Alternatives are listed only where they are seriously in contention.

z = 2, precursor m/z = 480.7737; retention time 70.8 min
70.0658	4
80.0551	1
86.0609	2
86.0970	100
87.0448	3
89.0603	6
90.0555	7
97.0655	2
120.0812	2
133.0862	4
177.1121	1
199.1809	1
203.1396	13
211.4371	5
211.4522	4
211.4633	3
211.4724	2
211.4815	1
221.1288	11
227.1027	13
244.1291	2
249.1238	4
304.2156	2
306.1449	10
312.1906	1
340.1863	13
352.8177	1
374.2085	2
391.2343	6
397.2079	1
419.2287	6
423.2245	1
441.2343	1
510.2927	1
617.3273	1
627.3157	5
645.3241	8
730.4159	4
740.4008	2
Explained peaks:
70.0658  P immonium
86.0970  L/I immonium
90.0555  y1
120.0812  F immonium
203.1396  y2
221.1288  a2
227.1027  int(PE)
249.1238  b2
306.1449  b3
340.1863  int(LPE)
391.2343  a4
397.2079  int(GLPE)
419.2287  b4
617.3273  a6
627.3157  b6-H2O
645.3241  b6
740.4008  b7-H2O
What it could be:
1. TFGLPELLA - 99%
Monoisotopic mass: 959.5328 Da | Bond coverage: 6 of 8 | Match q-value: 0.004 | Protein match: Photosystem I reaction center subunit PsaK 2 (psaK2, P74564) | Position in protein: 60-68 | Neutral mass: 959.533 Da | Order taken from the database: T1-F2, P5-E6

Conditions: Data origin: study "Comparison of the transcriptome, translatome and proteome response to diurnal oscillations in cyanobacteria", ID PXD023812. The material is from Synechocystis sp. PCC 6803 substr. GT-I. Sample conditions: strain: PCC 6803 substrain GT-I; material: cells; medium: BG-11; setting: turbidostat photobioreactor, artificial day-night light regime, 7% CO2. Cleaved with trypsin. Measured on Q Exactive HF (HCD).